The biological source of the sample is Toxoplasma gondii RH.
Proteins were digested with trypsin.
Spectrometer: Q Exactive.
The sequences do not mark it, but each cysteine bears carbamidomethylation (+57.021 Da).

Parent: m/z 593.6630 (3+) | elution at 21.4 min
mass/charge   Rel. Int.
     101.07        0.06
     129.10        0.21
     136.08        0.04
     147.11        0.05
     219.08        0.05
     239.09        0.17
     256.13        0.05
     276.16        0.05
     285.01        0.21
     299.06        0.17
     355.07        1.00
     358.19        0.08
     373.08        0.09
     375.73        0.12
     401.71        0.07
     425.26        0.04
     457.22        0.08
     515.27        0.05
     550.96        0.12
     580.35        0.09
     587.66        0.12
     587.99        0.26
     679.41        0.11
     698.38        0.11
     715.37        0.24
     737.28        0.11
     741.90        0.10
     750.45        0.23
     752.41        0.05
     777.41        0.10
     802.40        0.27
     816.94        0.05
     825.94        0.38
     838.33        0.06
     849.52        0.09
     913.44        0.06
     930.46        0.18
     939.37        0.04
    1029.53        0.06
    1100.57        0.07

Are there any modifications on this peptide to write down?
No modifications to list.

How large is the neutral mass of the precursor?
It comes to 1777.967 Da, via (m/z − 1.00728) × 3.

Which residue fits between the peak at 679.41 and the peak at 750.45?
The spacing comes out at 71.04. That corresponds to alanine (A), residue mass 71.04.

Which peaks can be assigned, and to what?
101.07 is Q immonium, 129.10 is y1-H2O, 147.11 is y1, 256.13 is PAS internal, 276.16 is y2, 358.19 is y6++, 375.73 is b8++, 401.71 is y7++, 425.26 is b9++, 457.22 is y8-NH3++, 515.27 is y9++, 550.96 is y16+++, 580.35 is b6, 587.66 is precursor-H2O+++, 587.99 is precursor-NH3+++, 679.41 is b7, 698.38 is y13++, 715.37 is y6, 741.90 is y14++, 750.45 is b8, 752.41 is b15++, 777.41 is y15++, 802.40 is y7, 816.94 is b16++, 825.94 is y16++, 849.52 is b9, 913.44 is y8-NH3, 930.46 is y8, 1029.53 is y9, 1100.57 is y10

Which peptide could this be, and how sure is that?
- KPASPVVAVQSPGREEK (prob. 0.99)